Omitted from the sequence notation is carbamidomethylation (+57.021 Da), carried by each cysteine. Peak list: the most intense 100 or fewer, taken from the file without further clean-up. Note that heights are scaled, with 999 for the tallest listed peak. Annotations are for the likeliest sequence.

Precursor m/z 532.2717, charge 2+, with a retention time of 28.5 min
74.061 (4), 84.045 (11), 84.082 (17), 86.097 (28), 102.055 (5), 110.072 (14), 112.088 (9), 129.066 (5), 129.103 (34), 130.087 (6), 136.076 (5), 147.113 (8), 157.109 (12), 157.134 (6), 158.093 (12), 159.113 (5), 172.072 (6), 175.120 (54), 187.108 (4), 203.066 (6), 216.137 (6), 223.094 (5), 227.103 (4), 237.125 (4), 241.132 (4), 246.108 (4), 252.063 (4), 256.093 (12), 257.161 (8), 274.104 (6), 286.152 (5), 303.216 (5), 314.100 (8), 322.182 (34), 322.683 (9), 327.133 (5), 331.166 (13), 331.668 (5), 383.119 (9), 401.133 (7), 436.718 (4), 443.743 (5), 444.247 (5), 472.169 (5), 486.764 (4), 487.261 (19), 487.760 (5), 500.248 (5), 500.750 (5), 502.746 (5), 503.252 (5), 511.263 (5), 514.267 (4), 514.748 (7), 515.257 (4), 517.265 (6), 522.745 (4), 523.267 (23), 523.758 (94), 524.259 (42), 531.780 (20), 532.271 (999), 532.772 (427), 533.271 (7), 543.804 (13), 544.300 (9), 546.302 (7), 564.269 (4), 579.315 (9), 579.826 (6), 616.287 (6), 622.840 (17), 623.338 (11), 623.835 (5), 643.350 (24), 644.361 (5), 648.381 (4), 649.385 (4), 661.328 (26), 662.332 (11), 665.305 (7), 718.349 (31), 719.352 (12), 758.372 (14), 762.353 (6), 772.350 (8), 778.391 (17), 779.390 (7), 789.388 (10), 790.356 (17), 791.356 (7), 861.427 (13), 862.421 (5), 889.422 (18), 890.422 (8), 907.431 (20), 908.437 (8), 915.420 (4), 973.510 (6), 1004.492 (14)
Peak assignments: immonium E-H2O (84.045) | immonium L/I (86.097) | immonium E (102.055) | immonium R-NH3 (112.088) | y1-H2O+ (157.109) | y1-NH3+ (158.093) | y1+ (175.120) | y2-NH3+ (257.161) | b2+ (286.152) | parent-H2O++ (523.267) | parent-NH3++ (523.758) | parent-NH3++ isotope (524.259) | parent++ (532.271) | parent++ isotope (532.772) | parent++ 2nd isotope (533.271) | b5+ (616.287) | y6+ (665.305) | b7-H2O+ (772.350) | y7+ (778.391) | y7+ isotope (779.390) | b7+ (790.356) | b7+ isotope (791.356) | a8+ (861.427) | b8+ (889.422) | b8+ isotope (890.422) | y8+ (907.431) | y8+ isotope (908.437)
Shortlist:
#1 RELGCSSVR, probability 99%
PTMs: only the fixed ones
Elemental formula: C41H74N16O15S
Monoisotopic mass: 1062.5240 Da
Matched intensity: 75%
Neutral mass: 1062.529 Da

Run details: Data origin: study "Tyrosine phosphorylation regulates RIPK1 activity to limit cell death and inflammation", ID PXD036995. The sample comes from Homo sapiens. Sample conditions: strain: HEK293T; material: cells; genotype: overexpression of Flag-tagged human RIPK1; treatment: anti-Flag pull-down of Flag-RIPK1; extract: anti-Flag immunoprecipitate, in-gel tryptic digest. Protein cleavage by trypsin. Fragmentation by HCD; spectra measured on Orbitrap Fusion.